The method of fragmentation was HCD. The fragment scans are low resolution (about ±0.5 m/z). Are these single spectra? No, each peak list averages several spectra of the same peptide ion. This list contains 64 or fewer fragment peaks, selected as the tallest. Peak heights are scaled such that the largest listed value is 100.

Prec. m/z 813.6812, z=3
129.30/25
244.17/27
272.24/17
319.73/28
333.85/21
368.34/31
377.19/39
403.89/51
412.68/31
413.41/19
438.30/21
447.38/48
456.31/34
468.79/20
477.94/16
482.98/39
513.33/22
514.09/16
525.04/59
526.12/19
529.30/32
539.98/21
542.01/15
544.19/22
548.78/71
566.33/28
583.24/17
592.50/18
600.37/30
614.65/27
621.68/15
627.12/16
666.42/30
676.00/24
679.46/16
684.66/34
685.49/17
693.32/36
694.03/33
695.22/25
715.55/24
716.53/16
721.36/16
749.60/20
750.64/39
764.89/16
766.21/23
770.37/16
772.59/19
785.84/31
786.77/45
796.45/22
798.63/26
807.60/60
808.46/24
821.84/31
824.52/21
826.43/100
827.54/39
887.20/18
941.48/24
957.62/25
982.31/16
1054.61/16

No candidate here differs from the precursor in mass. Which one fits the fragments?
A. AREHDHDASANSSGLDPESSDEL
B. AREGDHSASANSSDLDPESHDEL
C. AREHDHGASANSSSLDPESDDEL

Best fit: B

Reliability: 0.99
Annotation: 333.85 = b6 2+, 377.19 = b7 2+, 412.68 = b8 2+, 456.31 = b9 2+, 513.33 = y4, 529.30 = b5, 539.98 = b11-H2O 2+, 548.78 = b11 2+, 592.50 = b12 2+, 600.37 = y5, 666.42 = b6, 693.32 = b14 2+, 764.89 = y14 2+, 770.37 = b22 3+, 796.45 = a8, 798.63 = b16-H2O 2+, 807.60 = b16 2+, 824.52 = b8, 826.43 = y7, 827.54 = y7 isotope, 941.48 = y8, 982.31 = b10, 1054.61 = y9